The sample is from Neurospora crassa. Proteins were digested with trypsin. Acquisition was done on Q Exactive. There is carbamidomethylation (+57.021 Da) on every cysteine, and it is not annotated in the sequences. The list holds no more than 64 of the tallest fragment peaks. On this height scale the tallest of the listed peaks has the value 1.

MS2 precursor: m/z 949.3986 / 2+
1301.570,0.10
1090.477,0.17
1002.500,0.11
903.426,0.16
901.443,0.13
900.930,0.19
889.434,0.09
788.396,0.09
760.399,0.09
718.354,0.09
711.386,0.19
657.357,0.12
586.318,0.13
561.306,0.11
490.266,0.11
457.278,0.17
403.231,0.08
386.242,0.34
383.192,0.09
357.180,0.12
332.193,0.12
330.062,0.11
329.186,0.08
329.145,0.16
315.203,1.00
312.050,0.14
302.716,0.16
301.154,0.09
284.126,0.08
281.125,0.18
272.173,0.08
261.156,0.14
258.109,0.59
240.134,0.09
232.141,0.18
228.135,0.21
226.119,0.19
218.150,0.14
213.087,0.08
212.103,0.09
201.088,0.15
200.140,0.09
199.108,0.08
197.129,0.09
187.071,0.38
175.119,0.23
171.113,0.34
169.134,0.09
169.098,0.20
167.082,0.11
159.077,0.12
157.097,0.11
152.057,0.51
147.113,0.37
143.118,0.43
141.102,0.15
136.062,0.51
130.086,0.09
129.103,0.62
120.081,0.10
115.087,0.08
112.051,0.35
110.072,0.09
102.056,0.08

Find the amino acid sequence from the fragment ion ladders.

Precursor (2+) at m/z 949.3986: neutral mass 1896.783 Da.

We read the y series from the C-terminus, starting from water plus a proton (19.018):
y1 147.113: +128.095 = K
y2 218.150: +71.037 = A
y3 315.203: +97.053 = P
y4 386.242: +71.039 = A
y5 457.278: +71.036 = A
y6 586.318: +129.040 = E
y7 657.357: +71.039 = A
y8 788.396: +131.039 = M
y9 903.426: +115.030 = D
y10 1002.500: +99.074 = V
Step from the final y ion to the whole peptide (MH+): 895.29 = a stretch of undetermined residues

b series read N-terminus first; origin at a proton (1.007):
b2 171.113: +170.106 = perhaps A + V, or G + L/I (order unknown)
b3 228.135: +57.022 = G
b4 357.180: +129.045 = E

Given the precursor mass, the b ion at 357.180 and the y ion at 1002.500 break bonds that are 539.12 apart: a stretch of undetermined residues

Sequence with mass gaps: (170.106 Da)GE(539.12 Da)VDMAEAAPAK.

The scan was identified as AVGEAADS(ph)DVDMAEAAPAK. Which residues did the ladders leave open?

170.106 Da is AV, whose residues add up to 170.106.
539.12 Da is AADS(ph)D, whose residues add up to 539.126.
Calculated mass 1896.781 Da; observed 1896.783 Da.

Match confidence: secure, 99%
Fragment assignments: 315.203 y3 | 129.103 y1-H2O | 258.109 int. GEA | 143.118 a2 | 147.113 y1 | 171.113 b2 | 386.242 y4 | 228.135 b3 | 457.278 y5 | 329.145 int. GEAA | 903.426 y9 | 218.150 y2 | 586.318 y6 | 657.357 y7 | 357.180 b4 | 1002.500 y10 | 1301.570 y13-H3PO4 | 130.086 y1-NH3 | 788.396 y8 | 240.134 int. AAP | 200.140 a3 | 102.056 Imm-E